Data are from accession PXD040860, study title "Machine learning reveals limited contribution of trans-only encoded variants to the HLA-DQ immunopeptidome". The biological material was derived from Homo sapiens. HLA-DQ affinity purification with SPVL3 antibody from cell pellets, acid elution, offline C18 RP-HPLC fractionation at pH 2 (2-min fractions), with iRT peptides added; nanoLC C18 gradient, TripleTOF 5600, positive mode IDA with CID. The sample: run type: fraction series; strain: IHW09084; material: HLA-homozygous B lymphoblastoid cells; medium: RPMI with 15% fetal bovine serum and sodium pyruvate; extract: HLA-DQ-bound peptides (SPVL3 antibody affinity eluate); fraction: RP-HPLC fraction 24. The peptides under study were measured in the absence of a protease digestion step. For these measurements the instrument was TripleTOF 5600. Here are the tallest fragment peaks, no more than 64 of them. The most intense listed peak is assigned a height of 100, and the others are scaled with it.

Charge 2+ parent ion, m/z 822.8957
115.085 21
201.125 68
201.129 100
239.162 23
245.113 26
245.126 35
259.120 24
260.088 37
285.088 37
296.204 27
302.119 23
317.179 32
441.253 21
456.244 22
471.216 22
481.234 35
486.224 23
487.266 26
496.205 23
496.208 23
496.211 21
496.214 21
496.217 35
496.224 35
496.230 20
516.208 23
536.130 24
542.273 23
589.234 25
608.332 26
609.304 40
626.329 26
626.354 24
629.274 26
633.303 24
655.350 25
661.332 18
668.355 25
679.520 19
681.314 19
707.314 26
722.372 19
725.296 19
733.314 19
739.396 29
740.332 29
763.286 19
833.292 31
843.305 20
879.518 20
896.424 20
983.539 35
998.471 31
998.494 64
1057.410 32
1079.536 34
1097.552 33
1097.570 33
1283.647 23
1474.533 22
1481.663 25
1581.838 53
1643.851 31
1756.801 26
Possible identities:
* IQGAANALSGDVWDID	fairly high
Elemental formula: C71H109N19O26
Residues whose order the peaks leave open: I1-A5, N6-A7, S9-D11, D14-D16
Marked peaks: {"441.253": "b5", "609.304": "b7-NH3", "626.329": "b7", "722.372": "b8-NH3", "739.396": "b8", "998.494": "b11", "1079.536": "b12-H2O", "1097.552": "b12", "1283.647": "b13"}